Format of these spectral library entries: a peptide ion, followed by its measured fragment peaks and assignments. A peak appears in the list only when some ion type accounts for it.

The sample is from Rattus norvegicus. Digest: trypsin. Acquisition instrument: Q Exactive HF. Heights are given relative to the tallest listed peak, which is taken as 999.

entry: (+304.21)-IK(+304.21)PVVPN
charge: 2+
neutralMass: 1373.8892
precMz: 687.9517
mz: [1046.721,1145.790,230.113,850.600,1018.727,1117.795,418.298,305.214,1374.894,728.499,390.304,213.087,629.431,947.654]
i: [999,967,504,477,405,342,319,224,157,150,113,81,77,75]
assignment: ["b4","b5","y2","b2","a4","a5","b1","tag ion","prec","int. K(+304.21)PVV","a1","y2-NH3","int. K(+304.21)PV","b3"]
Certainty: probable, 95%

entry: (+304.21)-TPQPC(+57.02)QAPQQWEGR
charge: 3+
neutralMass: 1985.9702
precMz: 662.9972
mz: [900.431,631.373,406.262,971.469,386.149,603.378,1099.527,1356.611,226.118,258.091,230.096,675.321,232.140,883.405,547.262,803.379,1082.502,457.186,354.177,1259.558,1087.552,289.096,786.352,888.456,361.183,378.267,175.119,658.293,305.214,614.345,1016.515]
i: [999,871,570,269,186,167,161,157,146,140,128,109,101,90,86,79,78,66,66,63,59,45,45,45,44,35,33,33,33,28,27]
assignment: ["y7","b3","b1","y8","int. QPC(+57.02)","a3","y9","y11","int. PQ","int. PC(+57.02)","int. PC(+57.02)-CO","y5","y2","y7-NH3","y4","y6","y9-NH3","int. PC(+57.02)QA","int. PQQ","y10","b7","int. C(+57.02)Q","y6-NH3","b5","y3","a1","y1","y5-NH3","tag ion","b3-NH3","b6"]
Certainty: secure, 99%

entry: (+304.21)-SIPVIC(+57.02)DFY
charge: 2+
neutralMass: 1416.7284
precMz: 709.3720
mz: [701.451,505.330,120.081,276.065,814.535,392.246,602.383,673.457,389.149,1089.593,477.335,487.321,136.076,423.133,197.128,329.149,305.214,585.270,182.081,169.133,786.540,274.122]
i: [999,723,610,278,274,267,188,166,125,115,113,98,79,76,70,69,61,59,58,50,48,46]
assignment: ["b4","b2","imm F","int. C(+57.02)D","b5","b1","b3","a4","int. IC(+57.02)D","b7","a2","b2-H2O","imm Y","int. C(+57.02)DF","int. PV","y2","tag ion","int. PVIC(+57.02)D","y1","int. PV-CO","a5","int. IC(+57.02)"]
Certainty: secure, 99%

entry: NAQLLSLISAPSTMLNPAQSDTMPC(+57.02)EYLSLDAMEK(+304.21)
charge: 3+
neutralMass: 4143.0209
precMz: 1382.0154
mz: [1759.856,1097.584,897.466,782.440,451.320,580.362,711.403,609.335,1210.667,1010.551,427.230,314.146,722.419,387.133,1373.733,644.307,550.196,540.314,853.514,740.430,297.156,627.346,258.091,663.281,993.572,499.214,723.407,836.487,922.532,2490.151,523.286,1890.898]
i: [999,776,646,531,399,368,345,340,332,317,291,263,263,246,222,202,201,194,181,174,157,156,124,123,122,117,110,104,97,92,85,83]
assignment: ["y12","y7","y5","y4","y1","y2","y3","b6-H2O","y8","y6","b4","b3","b7-H2O","int. PC(+57.02)E","y9","int. PSTMLN","int. PC(+57.02)EY","b5","b8","b7","int. PAQ","b6","int. PC(+57.02)","int. PC(+57.02)EYL","b10-H2O","int. PAQSD","b7-NH3","b8-NH3","b9-H2O","y19","b5-NH3","y13"]
Certainty: secure, 99%

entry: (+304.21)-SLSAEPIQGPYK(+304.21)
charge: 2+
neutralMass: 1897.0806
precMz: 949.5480
mz: [792.441,1106.652,768.456,711.435,451.319,663.399,1002.578,896.515,1130.636,592.362,392.246,879.489,505.330,764.446,889.494,1187.657,305.214,974.583,1393.764,940.541,1235.698,645.389,635.404,1306.733,1009.599,1217.683]
i: [999,759,753,373,289,270,263,262,238,214,208,194,159,154,151,129,110,80,79,76,68,57,57,55,53,52]
assignment: ["b5","y7","y4","y3","y1","b4","b7","y5","b8","b3","b1","y5-NH3","b2","a5","b6","b9","tag ion","a7","y10","prec-H2O++","y8","b4-H2O","a4","y9","y6","y8-H2O"]
Certainty: secure, 99%

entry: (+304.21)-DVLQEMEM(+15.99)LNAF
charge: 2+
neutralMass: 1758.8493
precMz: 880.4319
mz: [889.495,760.452,632.394,1149.578,1020.536,519.310,420.241,1530.779,277.085,261.090,158.092,186.087,120.081,258.107,1296.613,1232.616,228.134,861.499,408.126,259.075,233.132,261.127,732.457,872.468,1121.581,299.171,375.170,992.541]
i: [999,545,493,308,227,222,124,71,71,70,70,68,67,67,65,62,57,57,55,54,50,43,40,34,34,32,32,28]
assignment: ["b5","b4","b3","b7","b6","b2","b1","b11-CH4SO","int. EM(+15.99)","int. EM","int. NA-CO","int. NA","imm F","int. QE","b8","b8-CH4SO","int. LN","a5","int. MEM(+15.99)","int. EM(+15.99)-H2O","int. M(+15.99)L-CO","int. M(+15.99)L","a4","b5-NH3","a7","int. LNA","int. M(+15.99)LN","a6"]
Certainty: secure, 99%